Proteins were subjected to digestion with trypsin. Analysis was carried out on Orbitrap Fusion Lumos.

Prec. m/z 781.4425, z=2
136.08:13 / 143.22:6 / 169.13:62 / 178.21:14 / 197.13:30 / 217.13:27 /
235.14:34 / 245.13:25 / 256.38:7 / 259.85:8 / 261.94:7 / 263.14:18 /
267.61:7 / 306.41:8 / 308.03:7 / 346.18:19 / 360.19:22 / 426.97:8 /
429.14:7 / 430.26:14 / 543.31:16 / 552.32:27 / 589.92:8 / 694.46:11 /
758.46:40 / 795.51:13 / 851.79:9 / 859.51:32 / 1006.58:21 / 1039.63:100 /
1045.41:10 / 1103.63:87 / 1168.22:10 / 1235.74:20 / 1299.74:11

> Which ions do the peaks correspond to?
1039.63 -> y9-CH4SO, 1103.63 -> y9, 169.13 -> int(VP-CO), 758.46 -> y6, 235.14 -> a2, 859.51 -> y7, 197.13 -> int(VP), 552.32 -> y9²⁺, 245.13 -> b2-H2O, 360.19 -> b3, 1006.58 -> y8, 1235.74 -> y11-CH4SO, 346.18 -> int(PFT), 263.14 -> b2, 543.31 -> y9-H2O²⁺, 430.26 -> y7²⁺, 136.08 -> Y immonium, 795.51 -> y7-CH4SO, 1299.74 -> y11, 694.46 -> y6-CH4SO

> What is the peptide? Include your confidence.
YVPVPFTPLM(+15.99)IIR (near certain)

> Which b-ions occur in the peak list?
b2 and b3.

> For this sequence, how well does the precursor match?
Using the theoretical m/z of 781.4442, one obtains an error of -2.2 ppm.